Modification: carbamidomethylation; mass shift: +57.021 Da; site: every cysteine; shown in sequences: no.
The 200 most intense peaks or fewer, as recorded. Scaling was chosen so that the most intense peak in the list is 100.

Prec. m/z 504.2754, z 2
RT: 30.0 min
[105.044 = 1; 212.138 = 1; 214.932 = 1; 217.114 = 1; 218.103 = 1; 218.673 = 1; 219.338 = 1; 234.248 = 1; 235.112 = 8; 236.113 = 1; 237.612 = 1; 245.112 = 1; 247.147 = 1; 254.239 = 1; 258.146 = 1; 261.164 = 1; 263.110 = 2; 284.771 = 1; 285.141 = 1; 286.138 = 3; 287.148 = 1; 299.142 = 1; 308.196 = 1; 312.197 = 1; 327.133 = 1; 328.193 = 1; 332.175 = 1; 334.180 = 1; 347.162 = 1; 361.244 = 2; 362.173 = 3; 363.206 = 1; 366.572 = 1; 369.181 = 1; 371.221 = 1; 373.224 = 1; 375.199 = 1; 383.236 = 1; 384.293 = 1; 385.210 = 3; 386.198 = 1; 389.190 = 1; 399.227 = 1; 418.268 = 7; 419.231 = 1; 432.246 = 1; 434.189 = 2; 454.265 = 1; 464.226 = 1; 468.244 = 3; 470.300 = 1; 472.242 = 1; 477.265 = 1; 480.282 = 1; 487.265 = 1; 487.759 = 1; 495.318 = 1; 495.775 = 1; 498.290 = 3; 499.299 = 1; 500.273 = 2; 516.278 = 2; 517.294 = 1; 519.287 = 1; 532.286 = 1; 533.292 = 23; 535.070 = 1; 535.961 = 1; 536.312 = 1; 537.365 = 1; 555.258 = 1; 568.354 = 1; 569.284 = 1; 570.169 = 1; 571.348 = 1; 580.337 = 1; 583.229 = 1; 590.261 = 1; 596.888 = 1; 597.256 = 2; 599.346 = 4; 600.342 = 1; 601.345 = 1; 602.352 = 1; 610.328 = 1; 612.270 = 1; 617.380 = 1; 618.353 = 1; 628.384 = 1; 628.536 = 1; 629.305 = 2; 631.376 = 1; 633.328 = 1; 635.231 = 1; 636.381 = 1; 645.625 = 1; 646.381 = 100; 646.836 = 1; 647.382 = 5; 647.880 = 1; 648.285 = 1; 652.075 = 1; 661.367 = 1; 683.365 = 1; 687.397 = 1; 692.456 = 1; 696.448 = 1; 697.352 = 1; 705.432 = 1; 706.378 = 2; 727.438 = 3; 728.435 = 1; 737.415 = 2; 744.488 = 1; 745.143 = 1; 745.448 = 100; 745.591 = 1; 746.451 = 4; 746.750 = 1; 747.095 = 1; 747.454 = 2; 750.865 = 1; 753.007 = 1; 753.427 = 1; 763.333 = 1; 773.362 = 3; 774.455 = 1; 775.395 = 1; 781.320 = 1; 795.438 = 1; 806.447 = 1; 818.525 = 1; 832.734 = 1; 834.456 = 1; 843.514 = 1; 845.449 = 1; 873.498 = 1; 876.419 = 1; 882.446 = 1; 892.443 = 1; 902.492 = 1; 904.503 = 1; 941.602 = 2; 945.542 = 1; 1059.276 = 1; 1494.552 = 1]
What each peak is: 646.38 y(6), 745.45 y(7), 533.29 y(5), 235.11 a(2), 418.27 y(4), 647.38 y(6) isotope, 746.45 y(7) isotope, 727.44 y(7)-H2O, 385.21 internal VIDG, 362.17 b(3), 747.45 y(7) 2nd isotope, 361.24 y(3), 399.23 internal IDGI, 373.22 y(7) 2+, 236.11 a(2) isotope, 334.18 a(3), 728.44 y(7)-H2O isotope, 258.15 y(5)-H2O 2+, 247.15 internal FV
First choice: DFVIDGITK
Est. probability: 0.99
Chemical formula: C46H74N10O15 | Calculated mass: 1006.5335 Da | Intensity explained: 73% | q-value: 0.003 | Observed mass: 1006.536 Da | Termini: one end was not made by the enzyme | Order not fixed by the main ion series: D1-F2, I7-K9

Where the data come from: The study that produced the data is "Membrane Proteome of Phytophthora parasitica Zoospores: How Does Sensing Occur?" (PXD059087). Sample origin: Phytophthora nicotianae. The peptides result from digestion with trypsin. The instrument used was timsTOF Pro.